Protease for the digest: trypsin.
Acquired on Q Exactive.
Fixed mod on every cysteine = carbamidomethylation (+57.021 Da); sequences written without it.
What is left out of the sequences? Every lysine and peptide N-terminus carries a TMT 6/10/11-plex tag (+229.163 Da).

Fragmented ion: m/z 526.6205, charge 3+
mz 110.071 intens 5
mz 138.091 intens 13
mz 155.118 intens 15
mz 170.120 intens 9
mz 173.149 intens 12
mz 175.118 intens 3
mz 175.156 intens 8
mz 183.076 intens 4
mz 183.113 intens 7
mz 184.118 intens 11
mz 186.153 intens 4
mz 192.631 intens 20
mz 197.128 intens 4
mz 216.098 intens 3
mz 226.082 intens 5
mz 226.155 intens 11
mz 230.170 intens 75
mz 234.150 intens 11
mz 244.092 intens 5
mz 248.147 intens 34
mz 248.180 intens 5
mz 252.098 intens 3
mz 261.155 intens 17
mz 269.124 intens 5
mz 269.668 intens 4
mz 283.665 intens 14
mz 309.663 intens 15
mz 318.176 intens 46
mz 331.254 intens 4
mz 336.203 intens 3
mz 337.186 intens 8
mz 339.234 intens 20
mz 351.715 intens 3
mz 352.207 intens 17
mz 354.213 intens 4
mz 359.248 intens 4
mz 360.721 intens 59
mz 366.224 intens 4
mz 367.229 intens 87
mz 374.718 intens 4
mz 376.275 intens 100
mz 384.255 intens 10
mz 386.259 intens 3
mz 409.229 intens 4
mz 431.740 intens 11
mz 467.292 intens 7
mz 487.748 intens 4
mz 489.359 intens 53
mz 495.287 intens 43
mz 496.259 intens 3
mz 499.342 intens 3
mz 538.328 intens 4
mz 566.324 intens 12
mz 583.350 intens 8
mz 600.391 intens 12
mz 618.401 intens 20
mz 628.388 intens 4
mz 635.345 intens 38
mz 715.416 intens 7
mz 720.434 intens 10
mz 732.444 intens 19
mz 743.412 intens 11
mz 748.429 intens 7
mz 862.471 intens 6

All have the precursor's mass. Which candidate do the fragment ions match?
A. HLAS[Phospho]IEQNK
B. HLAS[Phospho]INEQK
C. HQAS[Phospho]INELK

Candidate C.

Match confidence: 0.99
Assignments: 376.275: y1, 367.229: b1, 230.170: intact tag, 489.359: y2, 318.176: b4-H3PO4 2+, 495.287: b2, 635.345: b4-H3PO4, 248.147: b2 2+, 618.401: y3, 339.234: a1, 732.444: y4, 283.665: b3 2+, 566.324: b3, 600.391: y3-H2O, 431.740: b6-H3PO4 2+, 184.118: b1 2+, 715.416: y4-NH3, 748.429: b5-H3PO4, 467.292: a2, 862.471: b6-H3PO4, 226.082: internal NE-H2O, 244.092: internal NE, 110.071: H immonium, 374.718: b5-H3PO4 2+, 538.328: a3, 359.248: y1-NH3, 216.098: internal NE-CO, 496.259: b7-H3PO4 2+